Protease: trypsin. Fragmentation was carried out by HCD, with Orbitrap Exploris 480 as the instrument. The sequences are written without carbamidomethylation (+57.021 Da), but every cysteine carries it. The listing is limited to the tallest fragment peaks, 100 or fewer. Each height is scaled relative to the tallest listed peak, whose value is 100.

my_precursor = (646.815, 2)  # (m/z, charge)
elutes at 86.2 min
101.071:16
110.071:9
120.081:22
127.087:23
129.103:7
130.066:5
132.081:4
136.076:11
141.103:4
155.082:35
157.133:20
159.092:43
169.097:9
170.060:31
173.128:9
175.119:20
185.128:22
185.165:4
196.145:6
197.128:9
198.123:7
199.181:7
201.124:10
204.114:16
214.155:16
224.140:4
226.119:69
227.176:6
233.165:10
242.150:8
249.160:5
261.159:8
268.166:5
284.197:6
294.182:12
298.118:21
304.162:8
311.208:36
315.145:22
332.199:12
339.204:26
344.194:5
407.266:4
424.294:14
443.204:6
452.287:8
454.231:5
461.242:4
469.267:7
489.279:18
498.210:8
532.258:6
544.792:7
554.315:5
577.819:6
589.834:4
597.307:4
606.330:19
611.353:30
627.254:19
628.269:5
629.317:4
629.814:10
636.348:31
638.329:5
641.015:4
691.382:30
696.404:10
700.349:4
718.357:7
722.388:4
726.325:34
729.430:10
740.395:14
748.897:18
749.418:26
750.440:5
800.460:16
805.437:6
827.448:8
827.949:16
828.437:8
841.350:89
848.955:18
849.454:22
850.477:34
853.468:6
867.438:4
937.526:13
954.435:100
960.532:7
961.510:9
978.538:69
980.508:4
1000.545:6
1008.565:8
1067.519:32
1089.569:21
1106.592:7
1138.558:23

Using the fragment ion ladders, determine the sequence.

Since the precursor at m/z 646.815 has charge 2+, its neutral mass is 1291.615 Da.

The y ladder begins at 19.018 (water plus a proton) and is read from the C-terminus:
y1 175.119: +156.101 = R
y3 498.210: +323.091 = tentatively C(+57.02) + Y, order unknown
y4 627.254: +129.044 = E
y5 726.325: +99.071 = V
y6 841.350: +115.025 = D
y7 954.435: +113.085 = L/I
y8 1067.519: +113.084 = L/I
y9 1138.558: +71.039 = A
From the last y ion to the intact peptide (MH+): 154.06 = tentatively G + P, order unknown

The b ions, taken from the N-terminus, build up from a proton (1.007):
b2 155.082: +154.075 = tentatively G + P, order unknown
b3 226.119: +71.037 = A
b4 339.204: +113.085 = L/I
b5 452.287: +113.083 = L/I

Sequence with mass gaps: <gap 154.075>ALLDVE<gap 323.091>R. Each L may be isoleucine.

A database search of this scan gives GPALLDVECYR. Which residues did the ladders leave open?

GP weighs 154.074, for the gap of 154.075.
C[+57.0215]Y weighs 323.094, for the gap of 323.091.
The peptide's calculated mass is 1291.623 Da.

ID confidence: confident, 99%
Peak identities: [(127.087, "a2"), (136.076, "immonium Y"), (155.082, "b2"), (175.119, "y1"), (198.123, "a3"), (226.119, "b3"), (311.208, "a4"), (339.204, "b4"), (424.294, "a5"), (452.287, "b5"), (498.210, "y3"), (627.254, "y4"), (726.325, "y5"), (841.350, "y6"), (954.435, "y7"), (1067.519, "y8"), (1138.558, "y9")]
Probable co-eluting peptide: WQQTLFGGVTR/2 at m/z 646.84, with b2 315.145, b3 443.204, y5 489.279, y6 636.348, y8 850.477, y9 978.538, y10 1106.592